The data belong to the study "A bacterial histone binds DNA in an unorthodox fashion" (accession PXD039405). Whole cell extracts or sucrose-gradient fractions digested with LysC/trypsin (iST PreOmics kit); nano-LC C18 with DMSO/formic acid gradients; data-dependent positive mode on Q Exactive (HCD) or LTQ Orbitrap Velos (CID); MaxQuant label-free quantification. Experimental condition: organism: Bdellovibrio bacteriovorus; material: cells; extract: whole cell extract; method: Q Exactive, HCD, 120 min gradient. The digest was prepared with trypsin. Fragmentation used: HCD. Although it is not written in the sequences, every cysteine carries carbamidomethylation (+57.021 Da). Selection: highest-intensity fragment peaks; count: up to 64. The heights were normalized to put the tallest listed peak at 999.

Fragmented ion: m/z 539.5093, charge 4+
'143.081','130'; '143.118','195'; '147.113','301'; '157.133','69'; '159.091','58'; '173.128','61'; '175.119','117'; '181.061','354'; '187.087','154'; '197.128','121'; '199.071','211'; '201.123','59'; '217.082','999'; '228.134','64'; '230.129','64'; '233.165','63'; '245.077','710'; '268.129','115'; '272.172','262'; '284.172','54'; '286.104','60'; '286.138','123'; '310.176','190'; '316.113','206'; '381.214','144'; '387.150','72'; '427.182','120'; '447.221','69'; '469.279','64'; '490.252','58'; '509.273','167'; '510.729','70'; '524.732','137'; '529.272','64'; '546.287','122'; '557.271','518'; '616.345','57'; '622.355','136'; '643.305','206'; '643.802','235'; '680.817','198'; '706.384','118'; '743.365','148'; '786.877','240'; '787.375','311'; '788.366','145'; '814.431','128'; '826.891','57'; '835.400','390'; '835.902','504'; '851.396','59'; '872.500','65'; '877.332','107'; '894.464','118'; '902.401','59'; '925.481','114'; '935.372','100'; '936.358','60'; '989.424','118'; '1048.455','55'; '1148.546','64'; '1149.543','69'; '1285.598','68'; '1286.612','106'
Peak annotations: no ion series assigned
Matches: unknown
Neutral mass: 2154.008 Da